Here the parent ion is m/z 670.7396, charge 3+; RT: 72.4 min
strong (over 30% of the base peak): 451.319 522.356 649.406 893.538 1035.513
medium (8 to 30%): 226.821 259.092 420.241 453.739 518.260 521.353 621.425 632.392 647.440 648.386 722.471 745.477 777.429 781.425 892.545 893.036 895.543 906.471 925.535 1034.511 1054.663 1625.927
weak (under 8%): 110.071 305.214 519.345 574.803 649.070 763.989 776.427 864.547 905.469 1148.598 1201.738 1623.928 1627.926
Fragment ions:
ion	m/z
y1	451.32
y3	647.44
b1	420.24
b3	632.39
b4	745.48
b5	892.55
y7-CH4SO	1054.66
y8-CH4SO	1201.74
prec-CH4SO³⁺	649.41
intact tag	305.21
Assignment: [+304.2071]-DVILFPAM[+15.9949]RPVK[+304.2071]
Match confidence: 0.90
Not ruled out: -
Mods: a TMTpro tag on the N-terminus, oxidation on M8 and a TMTpro tag on K12
Molecular formula: C81[13C]14H158N18[15N]4O22S
Calculated monoisotopic mass: 2009.1993 Da
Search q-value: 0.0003
Neutral mass: 2009.197 Da
Order taken from the database: V2-I3, P6-R9, P10-V11
Probably co-isolated: [+304.2071]-TLEEEEIAATVAK[+304.2071], charge 3, m/z 671.38; its peaks: b2 519.35, y2 522.36, y3 621.43, b3 648.39, y4 722.47, b4 777.43, y6 864.55, b5 906.47, b6 1035.51, b7 1148.60

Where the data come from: Protease for the digest: trypsin. Spectra were acquired on Orbitrap Fusion Lumos.